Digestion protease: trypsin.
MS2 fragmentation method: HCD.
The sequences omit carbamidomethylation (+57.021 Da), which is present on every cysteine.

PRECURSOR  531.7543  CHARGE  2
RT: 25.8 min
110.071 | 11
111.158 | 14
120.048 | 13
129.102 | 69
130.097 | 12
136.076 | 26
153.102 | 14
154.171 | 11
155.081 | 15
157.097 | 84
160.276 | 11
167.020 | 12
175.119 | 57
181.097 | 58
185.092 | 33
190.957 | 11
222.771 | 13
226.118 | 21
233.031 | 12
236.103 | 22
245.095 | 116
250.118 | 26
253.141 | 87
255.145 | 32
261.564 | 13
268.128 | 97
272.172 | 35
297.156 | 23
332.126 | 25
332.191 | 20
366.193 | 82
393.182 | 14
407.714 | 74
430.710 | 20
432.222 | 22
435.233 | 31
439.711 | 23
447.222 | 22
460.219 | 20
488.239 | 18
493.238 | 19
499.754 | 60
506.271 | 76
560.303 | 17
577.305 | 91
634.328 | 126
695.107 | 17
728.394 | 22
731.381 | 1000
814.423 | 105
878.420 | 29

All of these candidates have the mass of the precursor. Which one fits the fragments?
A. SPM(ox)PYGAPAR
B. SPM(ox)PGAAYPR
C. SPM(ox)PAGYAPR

B; SPM(ox)PGAAYPR.

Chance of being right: 0.99
Peak assignments: 136.076 (immonium Y), 155.081 (internal-PG), 157.097 (a2+), 175.119 (y1+), 185.092 (b2+), 226.118 (internal-PGA), 245.095 (internal-PM(ox)), 255.145 (y2-NH3+), 268.128 (b3-CH4SO+), 272.172 (y2+), 297.156 (internal-PGAA), 332.126 (b3+), 366.193 (y7++), 407.714 (y8-CH4SO++), 435.233 (y3+), 439.711 (y8++), 460.219 (internal-PGAAY), 488.239 (y9++), 493.238 (b6-CH4SO+), 499.754 (precursor-CH4SO++), 506.271 (y4+), 577.305 (y5+), 634.328 (y6+), 731.381 (y7+), 814.423 (y8-CH4SO+), 878.420 (y8+)